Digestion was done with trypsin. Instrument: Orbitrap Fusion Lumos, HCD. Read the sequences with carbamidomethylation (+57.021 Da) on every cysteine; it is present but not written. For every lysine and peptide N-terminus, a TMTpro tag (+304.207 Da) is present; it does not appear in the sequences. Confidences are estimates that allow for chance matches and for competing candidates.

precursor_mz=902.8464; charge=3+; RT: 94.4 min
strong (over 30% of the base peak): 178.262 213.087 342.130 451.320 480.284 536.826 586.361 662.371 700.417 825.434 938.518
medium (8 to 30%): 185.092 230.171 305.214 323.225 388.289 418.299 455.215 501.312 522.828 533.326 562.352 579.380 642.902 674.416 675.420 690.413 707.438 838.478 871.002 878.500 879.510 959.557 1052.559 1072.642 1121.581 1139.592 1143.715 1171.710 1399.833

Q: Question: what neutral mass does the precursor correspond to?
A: 2705.517 Da, the result of (m/z minus 1.00728) times 3.

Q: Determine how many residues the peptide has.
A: 18 amino acid residues.

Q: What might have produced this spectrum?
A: RGELAQLVIDLNNQMQQK
Certainty: 99%

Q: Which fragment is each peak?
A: b10++ at 700.417; b7++ at 536.826; b6++ at 480.284; b8++ at 586.361; y1 at 451.320; y13++ at 938.518; tag ion at 305.214; y2 at 579.380; y3 at 707.438; b10 at 1399.833; a8 at 1143.715; y4 at 838.478; b6 at 959.557; y2-NH3 at 562.352; y3-NH3 at 690.413; b7 at 1072.642; b8 at 1171.710; b9++ at 642.902; b2-NH3 at 501.312; b13++ at 871.002

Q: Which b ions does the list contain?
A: b6, b7, b8, b9, b10 and b13.

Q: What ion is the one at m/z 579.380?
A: That peak, m/z 579.380, is y2: the last 2 residues (QK), charge 1+.

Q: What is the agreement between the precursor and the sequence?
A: The error is +1.1 ppm, given a calculated m/z of 902.8454.